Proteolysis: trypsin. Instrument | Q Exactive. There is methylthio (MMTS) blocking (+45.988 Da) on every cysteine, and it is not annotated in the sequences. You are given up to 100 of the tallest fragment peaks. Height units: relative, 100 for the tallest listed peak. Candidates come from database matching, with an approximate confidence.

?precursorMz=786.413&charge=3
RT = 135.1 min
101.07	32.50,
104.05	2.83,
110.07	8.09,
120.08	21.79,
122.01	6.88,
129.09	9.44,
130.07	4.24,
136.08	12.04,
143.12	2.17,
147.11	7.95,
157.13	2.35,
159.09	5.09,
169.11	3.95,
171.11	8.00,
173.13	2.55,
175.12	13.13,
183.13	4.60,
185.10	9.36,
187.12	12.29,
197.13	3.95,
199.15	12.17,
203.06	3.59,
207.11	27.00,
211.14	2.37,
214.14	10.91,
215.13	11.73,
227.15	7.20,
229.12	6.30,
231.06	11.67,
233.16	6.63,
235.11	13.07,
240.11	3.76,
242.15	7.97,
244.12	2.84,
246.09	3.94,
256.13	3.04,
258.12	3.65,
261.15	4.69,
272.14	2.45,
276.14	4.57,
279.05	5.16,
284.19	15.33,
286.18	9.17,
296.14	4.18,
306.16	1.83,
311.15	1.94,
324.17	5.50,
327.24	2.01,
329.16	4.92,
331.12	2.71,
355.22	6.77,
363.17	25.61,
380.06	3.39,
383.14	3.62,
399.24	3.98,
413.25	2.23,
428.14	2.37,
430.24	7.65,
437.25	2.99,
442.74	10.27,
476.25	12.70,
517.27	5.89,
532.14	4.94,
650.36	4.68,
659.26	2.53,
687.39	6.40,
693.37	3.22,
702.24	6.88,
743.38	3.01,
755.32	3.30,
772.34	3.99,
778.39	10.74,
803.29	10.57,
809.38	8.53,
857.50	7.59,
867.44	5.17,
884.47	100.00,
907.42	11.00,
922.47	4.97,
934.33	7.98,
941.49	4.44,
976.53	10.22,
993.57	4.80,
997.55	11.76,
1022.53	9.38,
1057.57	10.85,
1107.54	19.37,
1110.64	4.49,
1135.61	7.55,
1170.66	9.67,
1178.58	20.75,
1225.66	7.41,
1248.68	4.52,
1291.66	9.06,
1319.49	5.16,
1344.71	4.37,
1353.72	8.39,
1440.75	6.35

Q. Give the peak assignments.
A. y7 at 884.47, imm(Q) at 101.07, a2 at 207.11, b3 at 363.17, imm(F) at 120.08, y1 at 175.12, b2 at 235.11, b4 at 476.25, y8 at 997.55, y7(2+) at 442.74, y12 at 1353.72, imm(H) at 110.07, y20(2+) at 1135.61, y10 at 1225.66, y13 at 1440.75, y7-NH3 at 867.44, y5 at 650.36, y9 at 1110.64, y17(2+) at 941.49, SGAD internal at 331.12

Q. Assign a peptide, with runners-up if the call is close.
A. SFQLIDVNSGADLIPHQTFVR
ID confidence: 0.99

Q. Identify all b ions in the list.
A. b2, b3 and b4.

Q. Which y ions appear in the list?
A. y1, y5, y7, y8, y9, y10, y12, y13, y17 and y20.

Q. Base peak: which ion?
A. m/z 884.47 corresponds to y7, i.e. the last 7 residues (PHQTFVR), charge 1+.